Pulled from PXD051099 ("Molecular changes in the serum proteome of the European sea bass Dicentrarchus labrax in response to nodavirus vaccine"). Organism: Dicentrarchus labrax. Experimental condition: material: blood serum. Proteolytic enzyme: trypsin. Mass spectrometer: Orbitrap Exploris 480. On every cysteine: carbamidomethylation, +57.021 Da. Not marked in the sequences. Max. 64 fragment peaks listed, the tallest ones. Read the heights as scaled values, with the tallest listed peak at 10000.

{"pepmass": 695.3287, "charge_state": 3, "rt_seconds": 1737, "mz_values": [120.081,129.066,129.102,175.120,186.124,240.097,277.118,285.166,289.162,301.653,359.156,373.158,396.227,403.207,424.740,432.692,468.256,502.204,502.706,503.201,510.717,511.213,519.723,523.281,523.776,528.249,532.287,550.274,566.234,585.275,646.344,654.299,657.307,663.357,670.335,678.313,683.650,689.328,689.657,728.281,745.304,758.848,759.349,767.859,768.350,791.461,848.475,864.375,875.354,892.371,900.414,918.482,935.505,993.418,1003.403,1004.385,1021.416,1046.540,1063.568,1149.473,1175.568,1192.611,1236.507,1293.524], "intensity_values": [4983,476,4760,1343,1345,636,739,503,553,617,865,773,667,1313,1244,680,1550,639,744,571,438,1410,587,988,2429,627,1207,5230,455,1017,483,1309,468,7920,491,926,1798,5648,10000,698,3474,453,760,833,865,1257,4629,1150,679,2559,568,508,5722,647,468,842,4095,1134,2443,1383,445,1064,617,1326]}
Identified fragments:
175.120: y1 +R
289.162: y2 +N
403.207: y3 +N
550.274: y4 +F
663.357: y5 +L
791.461: y6 +K
396.227: y6(2+)
848.475: y7 +G
424.740: y7(2+)
935.505: y8 +S
468.256: y8(2+)
1063.568: y9 +Q
532.287: y9(2+)
1192.611: y10 +E
670.335: y11(2+) +F
900.414: y15(2+)
285.166: b2 +QR
528.249: b4 +EN
585.275: b5 +G
745.304: b6 +C
373.158: b6(2+)
892.371: b7 +F
1021.416: b8 +E
511.213: b8(2+)
1149.473: b9 +Q
1236.507: b10 +S
1293.524: b11 +G
767.859: b13(2+) +KL
918.482: y8-NH3
1046.540: y9-NH3
523.281: y9-H2O(2+)
523.776: y9-NH3(2+)
1175.568: y10-NH3
728.281: b6-NH3
875.354: b7-NH3
1003.403: b8-H2O
1004.385: b8-NH3
502.204: b8-H2O(2+)
502.706: b8-NH3(2+)
566.234: b9-H2O(2+)
758.848: b13-H2O(2+)
759.349: b13-NH3(2+)
864.375: a7
993.418: a8
689.328: p-H2O(3+)
689.657: p-NH3(3+)
186.124: internal-GK
277.118: internal-FE
120.081: imm. F
Best hit: QRENGCFEQSGKLFNNR (confidence 0.99)
Theoretical neutral mass: 2082.9654 Da
Precursor error: -0.5 ppm
Intensity explained: 86%
Backbone bonds with an ion: 14 of 16
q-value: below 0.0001
Measured neutral mass: 2082.964 Da
Order taken from the database: Q1-R2, E3-N4